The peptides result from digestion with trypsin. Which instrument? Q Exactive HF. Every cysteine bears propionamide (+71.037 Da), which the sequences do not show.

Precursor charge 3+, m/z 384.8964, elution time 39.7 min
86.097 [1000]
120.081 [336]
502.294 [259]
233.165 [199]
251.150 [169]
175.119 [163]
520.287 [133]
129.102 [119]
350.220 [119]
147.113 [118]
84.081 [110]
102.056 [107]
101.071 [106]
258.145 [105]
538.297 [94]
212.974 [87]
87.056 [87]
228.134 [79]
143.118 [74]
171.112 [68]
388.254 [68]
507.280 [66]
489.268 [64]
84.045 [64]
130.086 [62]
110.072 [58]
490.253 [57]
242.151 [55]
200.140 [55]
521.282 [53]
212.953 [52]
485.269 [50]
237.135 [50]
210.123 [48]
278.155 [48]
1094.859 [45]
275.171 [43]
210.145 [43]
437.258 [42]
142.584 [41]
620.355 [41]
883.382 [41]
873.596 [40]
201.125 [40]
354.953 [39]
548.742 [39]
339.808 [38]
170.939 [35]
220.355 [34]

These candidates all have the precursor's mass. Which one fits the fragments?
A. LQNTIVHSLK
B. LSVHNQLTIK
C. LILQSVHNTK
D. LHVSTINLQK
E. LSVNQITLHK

D, peptide LHVSTINLQK.

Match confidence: 0.99
Ions assigned: immonium Q-17 (84.045), immonium K-17 (84.081), immonium L/I (86.097), immonium N (87.056), immonium Q (101.071), immonium H (110.072), y1-18 (129.102), y1-17 (130.086), y1 (147.113), internal IN-28 (200.140), b4-18(2+) (210.123), internal IN (228.134), internal HV (237.135), internal LQ (242.151), b2 (251.150), y2-17 (258.145), y2 (275.171), b3 (350.220), y3 (388.254), y4-17 (485.269), y4 (502.294), b5-18 (520.287), b5 (538.297)